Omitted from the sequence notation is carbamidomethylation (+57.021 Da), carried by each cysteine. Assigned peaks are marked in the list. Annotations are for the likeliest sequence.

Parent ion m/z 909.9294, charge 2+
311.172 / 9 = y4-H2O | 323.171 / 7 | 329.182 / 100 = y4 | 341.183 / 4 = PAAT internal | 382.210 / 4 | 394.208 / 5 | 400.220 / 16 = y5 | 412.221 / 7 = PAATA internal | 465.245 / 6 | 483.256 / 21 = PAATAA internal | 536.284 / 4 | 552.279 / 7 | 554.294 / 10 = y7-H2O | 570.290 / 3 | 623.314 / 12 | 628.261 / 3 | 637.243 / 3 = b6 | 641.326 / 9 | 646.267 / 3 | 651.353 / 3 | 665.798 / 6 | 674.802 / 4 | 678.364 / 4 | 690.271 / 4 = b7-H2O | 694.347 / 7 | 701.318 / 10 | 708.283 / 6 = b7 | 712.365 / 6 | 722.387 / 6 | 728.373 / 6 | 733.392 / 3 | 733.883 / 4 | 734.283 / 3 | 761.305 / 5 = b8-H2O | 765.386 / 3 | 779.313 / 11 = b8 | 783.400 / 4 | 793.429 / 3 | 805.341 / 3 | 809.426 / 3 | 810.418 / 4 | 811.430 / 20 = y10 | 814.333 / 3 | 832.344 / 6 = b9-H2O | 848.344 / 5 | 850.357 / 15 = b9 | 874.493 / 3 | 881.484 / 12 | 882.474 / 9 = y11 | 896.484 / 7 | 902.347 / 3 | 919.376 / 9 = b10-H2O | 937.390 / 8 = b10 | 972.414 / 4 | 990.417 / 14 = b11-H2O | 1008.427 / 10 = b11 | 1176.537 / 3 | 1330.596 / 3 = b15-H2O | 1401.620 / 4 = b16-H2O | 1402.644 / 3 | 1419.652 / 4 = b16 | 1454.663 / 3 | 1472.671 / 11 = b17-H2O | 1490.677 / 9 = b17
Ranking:
#1 GFSTDEAAASAPAATAAPAAA | 0.90
Modifications: none
Monoisotopic mass: 1817.8432 Da
Bond coverage: 8 of 20
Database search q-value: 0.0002
From protein: Uncharacterized protein (MXAN_2454, Q1D9J9)
Protein positions: 111-131
Taxon: Myxococcus xanthus
Precursor neutral mass: 1817.844 Da
Specificity: one end was not made by the enzyme

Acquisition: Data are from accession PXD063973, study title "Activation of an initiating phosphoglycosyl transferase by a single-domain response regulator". The specimen is from Myxococcus xanthus DK 1622. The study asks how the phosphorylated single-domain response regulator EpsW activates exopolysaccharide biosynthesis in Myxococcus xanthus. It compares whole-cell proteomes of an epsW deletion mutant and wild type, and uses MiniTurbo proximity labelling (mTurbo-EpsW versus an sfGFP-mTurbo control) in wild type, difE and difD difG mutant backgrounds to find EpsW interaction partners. The sample: strain: DK1622 background; material: cells. The digesting enzyme was trypsin. Recorded with HCD fragmentation (instrument: Orbitrap Exploris 480).